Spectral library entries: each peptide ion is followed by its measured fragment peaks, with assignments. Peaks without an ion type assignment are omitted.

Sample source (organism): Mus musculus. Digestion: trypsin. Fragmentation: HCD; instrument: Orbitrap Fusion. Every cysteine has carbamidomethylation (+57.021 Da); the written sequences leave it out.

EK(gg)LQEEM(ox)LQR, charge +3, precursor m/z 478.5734
102.0549 28 a1
175.1188 59 y1
242.1500 23 int. LQ
286.1497 22 y2-NH3
303.1769 63 y2
354.1762 65 b2-H2O
372.1891 19 b2
416.2613 100 y3
467.2618 56 b3-H2O
484.2881 18 int. K(gg)LQ
485.2780 14 b3
499.2982 81 y4-CH4SO
563.2966 64 y4
595.3231 17 b4-H2O
596.3072 12 b4-NH3
628.3409 45 y5-CH4SO
674.3334 13 y5-H2O
692.3406 27 y5
724.3653 14 b5-H2O
757.3824 44 y6-CH4SO
803.3726 13 y6-H2O
821.3842 23 y6
Probability correct: 99%